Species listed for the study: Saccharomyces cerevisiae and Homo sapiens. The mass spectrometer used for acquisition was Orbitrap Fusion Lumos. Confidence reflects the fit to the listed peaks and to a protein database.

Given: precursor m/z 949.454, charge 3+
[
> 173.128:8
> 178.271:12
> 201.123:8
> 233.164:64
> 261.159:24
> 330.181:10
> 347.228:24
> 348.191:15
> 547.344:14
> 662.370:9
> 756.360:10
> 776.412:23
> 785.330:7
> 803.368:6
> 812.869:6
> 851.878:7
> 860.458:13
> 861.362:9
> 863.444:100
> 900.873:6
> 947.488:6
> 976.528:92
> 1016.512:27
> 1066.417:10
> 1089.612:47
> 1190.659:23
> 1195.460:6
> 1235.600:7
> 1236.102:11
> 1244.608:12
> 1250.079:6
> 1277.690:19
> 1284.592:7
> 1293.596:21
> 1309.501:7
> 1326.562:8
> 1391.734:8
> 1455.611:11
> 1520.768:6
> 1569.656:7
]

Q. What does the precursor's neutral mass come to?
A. M = (m/z − 1.00728) × 3 = 2845.340 Da.

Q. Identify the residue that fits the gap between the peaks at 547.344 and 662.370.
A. The two peaks differ by 115.026; this matches aspartate (D), residue mass 115.027.

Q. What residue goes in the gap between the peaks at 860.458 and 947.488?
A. The distance between the peaks is 87.030, which fits the residue mass of serine (S), 87.032.

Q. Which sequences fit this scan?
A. FLSLENRSS(ph)PDENSTLLSNDSISLK (prob. 0.95)

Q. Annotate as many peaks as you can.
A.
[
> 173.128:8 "internal LS-CO"
> 178.271:12 "?"
> 201.123:8 "internal LS"
> 233.164:64 "a2"
> 261.159:24 "b2"
> 330.181:10 "b3-H2O"
> 347.228:24 "y3"
> 348.191:15 "b3"
> 547.344:14 "y5"
> 662.370:9 "y6"
> 756.360:10 "?"
> 776.412:23 "y7"
> 785.330:7 "b13++"
> 803.368:6 "?"
> 812.869:6 "?"
> 851.878:7 "?"
> 860.458:13 "b7"
> 861.362:9 "?"
> 863.444:100 "y8"
> 900.873:6 "?"
> 947.488:6 "b8"
> 976.528:92 "y9"
> 1016.512:27 "b9-H3PO4"
> 1066.417:10 "?"
> 1089.612:47 "y10"
> 1190.659:23 "y11"
> 1195.460:6 "?"
> 1235.600:7 "?"
> 1236.102:11 "?"
> 1244.608:12 "y23-H3PO4++"
> 1250.079:6 "y22++"
> 1277.690:19 "y12"
> 1284.592:7 "y23-H2O++"
> 1293.596:21 "y23++"
> 1309.501:7 "?"
> 1326.562:8 "b11"
> 1391.734:8 "y13"
> 1455.611:11 "b12"
> 1520.768:6 "y14"
> 1569.656:7 "b13"
]

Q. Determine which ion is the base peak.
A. m/z 863.444 is due to y8, that is, the last 8 residues (SNDSISLK), charge 1+.

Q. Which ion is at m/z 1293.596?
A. m/z 1293.596 is labelled y23++, which refers to the last 23 residues (SLENRSSPDENSTLLSNDSISLK), charge 2+.

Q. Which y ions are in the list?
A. y3, y5, y6, y7, y8, y9, y10, y11, y12, y13, y14, y22 and y23.

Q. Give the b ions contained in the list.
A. b2, b3, b7, b8, b11, b12 and b13.